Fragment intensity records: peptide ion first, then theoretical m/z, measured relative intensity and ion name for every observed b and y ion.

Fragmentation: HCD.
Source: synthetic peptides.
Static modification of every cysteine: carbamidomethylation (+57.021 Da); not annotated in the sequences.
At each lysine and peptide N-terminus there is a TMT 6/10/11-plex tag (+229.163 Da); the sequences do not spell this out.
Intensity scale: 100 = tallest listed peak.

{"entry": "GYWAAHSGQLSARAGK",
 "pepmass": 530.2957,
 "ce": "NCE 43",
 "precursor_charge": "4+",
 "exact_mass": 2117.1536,
 "ms2": {"287.192": [14, "b1"],"366.240": [3, "y5^2+"],"376.276": [18, "y1"],"409.756": [6, "y6^2+"],"433.297": [22, "y2"],"447.591": [6, "y11^3+"],"450.255": [57, "b2"],"458.237": [4, "b6^2+"],"466.298": [8, "y7^2+"],"501.753": [4, "b7^2+"],"504.334": [26, "y3"],"558.838": [39, "y9^2+"],"594.293": [6, "b9^2+"],"602.354": [100, "y10^2+"],"636.334": [58, "b3"],"670.883": [17, "y11^2+"],"706.402": [9, "y12^2+"],"707.371": [69, "b4"],"741.921": [3, "y13^2+"],"778.409": [36, "b5"],"818.505": [3, "y6"],"931.589": [1, "y7"],"1203.701": [1, "y10"]}}

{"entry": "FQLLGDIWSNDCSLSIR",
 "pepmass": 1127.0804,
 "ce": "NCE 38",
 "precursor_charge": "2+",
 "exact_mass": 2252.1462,
 "ms2": {"175.119": [35, "y1"],"288.203": [5, "y2"],"375.235": [9, "y3"],"377.239": [61, "b1"],"488.319": [5, "y4"],"505.297": [100, "b2"],"575.351": [6, "y5"],"618.381": [58, "b3"],"731.465": [31, "b4"],"735.382": [72, "y6"],"788.487": [8, "b5"],"850.409": [6, "y7"],"903.514": [61, "b6"],"964.452": [4, "y8"],"1016.598": [22, "b7"],"1051.484": [11, "y9"],"1202.677": [5, "b8"],"1237.563": [10, "y10"],"1289.709": [2, "b9"],"1350.647": [24, "y11"],"1403.752": [2, "b10"],"1465.674": [3, "y12"],"1518.779": [4, "b11"],"1522.695": [13, "y13"],"1635.780": [8, "y14"],"1748.864": [2, "y15"],"1876.922": [1, "y16"]}}

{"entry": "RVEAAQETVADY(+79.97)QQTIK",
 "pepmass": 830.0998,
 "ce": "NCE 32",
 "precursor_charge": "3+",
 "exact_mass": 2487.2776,
 "ms2": {"307.695": [8, "b3^2+"],"343.213": [4, "b4^2+"],"359.737": [1, "y4^2+"],"376.276": [96, "y1"],"378.732": [7, "b5^2+"],"386.271": [7, "b1"],"423.766": [2, "y5^2+"],"442.761": [18, "b6^2+"],"485.340": [1, "b2"],"489.360": [53, "y2"],"507.283": [43, "b7^2+"],"557.806": [84, "b8^2+"],"590.407": [81, "y3"],"607.341": [65, "b9^2+"],"614.382": [8, "b3"],"638.313": [4, "y8^2+"],"642.859": [46, "b10^2+"],"685.419": [4, "b4"],"687.847": [2, "y9^2+"],"700.373": [100, "b11^2+"],"718.466": [46, "y4"],"756.457": [8, "b5"],"821.887": [26, "b12^2+"],"846.525": [18, "y5"],"884.515": [9, "b6"],"885.917": [31, "b13^2+"],"949.946": [18, "b14^2+"],"1000.470": [3, "b15^2+"],"1013.558": [10, "b7"],"1057.012": [2, "b16^2+"],"1089.554": [14, "y6"],"1114.605": [12, "b8"],"1204.581": [15, "y7"],"1213.674": [16, "b9"],"1275.618": [20, "y8"],"1284.711": [10, "b10"],"1374.687": [3, "y9"],"1399.738": [10, "b11"],"1475.734": [3, "y10"],"1642.768": [2, "b12"],"1770.826": [2, "b13"]}}

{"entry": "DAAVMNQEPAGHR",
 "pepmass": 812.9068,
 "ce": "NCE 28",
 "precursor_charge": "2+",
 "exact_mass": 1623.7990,
 "ms2": {"175.119": [58, "y1"],"312.178": [9, "y2"],"345.197": [63, "b1"],"416.234": [27, "b2"],"487.271": [59, "b3"],"537.289": [100, "y5"],"586.340": [52, "b4"],"666.332": [15, "y6"],"717.380": [25, "b5"],"725.851": [9, "b12^2+"],"794.390": [9, "y7"],"831.423": [12, "b6"],"908.433": [22, "y8"],"959.482": [14, "b7"],"1039.474": [36, "y9"],"1088.524": [71, "b8"],"1138.542": [21, "y10"],"1209.579": [17, "y11"],"1280.616": [35, "y12"]}}

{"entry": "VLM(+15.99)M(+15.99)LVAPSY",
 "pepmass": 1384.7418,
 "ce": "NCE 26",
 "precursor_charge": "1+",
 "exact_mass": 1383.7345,
 "ms2": {"329.239": [3, "b1"],"366.166": [1, "y3"],"442.323": [3, "b2"],"589.358": [4, "b3"],"736.393": [5, "b4"],"849.478": [15, "b5"],"948.546": [52, "b6"],"1019.583": [100, "b7"],"1056.510": [1, "y9"],"1116.636": [1, "b8"],"1203.668": [6, "b9"]}}

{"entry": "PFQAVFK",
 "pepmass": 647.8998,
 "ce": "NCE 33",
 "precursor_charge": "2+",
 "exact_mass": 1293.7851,
 "ms2": {"327.223": [4, "b1"],"376.276": [74, "y1"],"474.291": [53, "b2"],"523.344": [100, "y2"],"602.350": [86, "b3"],"622.413": [75, "y3"],"673.387": [75, "b4"],"693.450": [88, "y4"],"772.456": [66, "b5"],"821.508": [41, "y5"],"919.524": [26, "b6"],"968.577": [23, "y6"]}}

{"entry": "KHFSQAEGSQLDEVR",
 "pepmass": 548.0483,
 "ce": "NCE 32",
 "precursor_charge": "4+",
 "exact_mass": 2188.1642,
 "ms2": {"175.119": [18, "y1"],"274.187": [42, "y2"],"316.174": [6, "y5^2+"],"320.201": [3, "b4^3+"],"362.887": [11, "b5^3+"],"380.203": [3, "y6^2+"],"386.566": [24, "b6^3+"],"403.230": [34, "y3"],"429.580": [52, "b7^3+"],"448.587": [42, "b8^3+"],"477.598": [44, "b9^3+"],"518.257": [100, "y4"],"520.284": [48, "b10^3+"],"557.979": [6, "b11^3+"],"579.345": [11, "b6^2+"],"596.321": [15, "b12^3+"],"631.341": [85, "y5"],"643.867": [34, "b7^2+"],"672.377": [37, "b8^2+"],"715.893": [49, "b9^2+"],"759.400": [21, "y6"],"779.923": [55, "b10^2+"],"846.432": [8, "y7"],"893.978": [3, "b12^2+"],"903.453": [18, "y8"],"1032.496": [5, "y9"]}}

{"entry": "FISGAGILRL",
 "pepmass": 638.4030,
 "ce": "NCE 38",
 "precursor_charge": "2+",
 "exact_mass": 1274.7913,
 "ms2": {"132.102": [2, "y1"],"288.203": [10, "y2"],"377.239": [84, "b1"],"401.287": [5, "y3"],"490.323": [34, "b2"],"514.371": [1, "y4"],"571.393": [6, "y5"],"572.856": [47, "b9^2+"],"577.355": [15, "b3"],"634.376": [18, "b4"],"642.430": [5, "y6"],"699.451": [15, "y7"],"705.413": [19, "b5"],"762.435": [100, "b6"],"786.483": [60, "y8"],"875.519": [58, "b7"],"899.567": [46, "y9"],"988.603": [16, "b8"]}}

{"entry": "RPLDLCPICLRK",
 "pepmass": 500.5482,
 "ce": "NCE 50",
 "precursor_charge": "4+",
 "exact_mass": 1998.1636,
 "ms2": {"193.639": [6, "b1^2+"],"242.166": [2, "b2^2+"],"298.708": [5, "b3^2+"],"323.234": [2, "y3^2+"],"356.221": [100, "b4^2+"],"376.276": [23, "y1"],"386.271": [7, "b1"],"403.249": [2, "y4^2+"],"412.763": [13, "b5^2+"],"459.791": [3, "y5^2+"],"483.324": [2, "b2"],"492.779": [17, "b6^2+"],"508.318": [8, "y6^2+"],"541.305": [3, "b7^2+"],"588.333": [2, "y7^2+"],"596.408": [3, "b3"],"597.847": [1, "b8^2+"],"644.875": [1, "y8^2+"],"711.435": [15, "b4"],"805.492": [2, "y4"],"824.519": [3, "b5"],"984.550": [2, "b6"],"1015.628": [3, "y6"]}}

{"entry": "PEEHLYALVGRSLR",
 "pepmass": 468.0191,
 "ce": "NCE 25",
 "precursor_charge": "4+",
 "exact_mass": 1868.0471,
 "ms2": {"175.119": [4, "y1"],"344.217": [2, "y6^2+"],"361.687": [62, "b4^2+"],"375.235": [2, "y3"],"383.236": [2, "y10^3+"],"400.759": [5, "y7^2+"],"418.229": [18, "b5^2+"],"428.923": [16, "y11^3+"],"436.277": [26, "y8^2+"],"456.266": [25, "b2"],"471.937": [21, "y12^3+"],"498.947": [1, "b11^3+"],"499.761": [5, "b6^2+"],"517.809": [100, "y9^2+"],"535.279": [8, "b7^2+"],"574.351": [72, "y10^2+"],"585.308": [31, "b3"],"591.821": [4, "b8^2+"],"642.880": [4, "y11^2+"],"722.367": [20, "b4"]}}

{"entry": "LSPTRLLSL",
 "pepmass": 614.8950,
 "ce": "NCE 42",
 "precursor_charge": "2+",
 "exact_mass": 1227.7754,
 "ms2": {"132.102": [14, "y1"],"219.134": [35, "y2"],"301.205": [1, "y5^2+"],"332.218": [2, "y3"],"343.254": [60, "b1"],"392.748": [61, "b5^2+"],"430.286": [100, "b2"],"449.290": [16, "b6^2+"],"505.832": [20, "b7^2+"],"527.339": [8, "b3"],"549.348": [21, "b8^2+"],"601.403": [9, "y5"],"628.387": [22, "b4"],"702.451": [3, "y6"],"784.488": [2, "b5"],"799.504": [28, "y7"],"886.536": [51, "y8"],"897.572": [2, "b6"]}}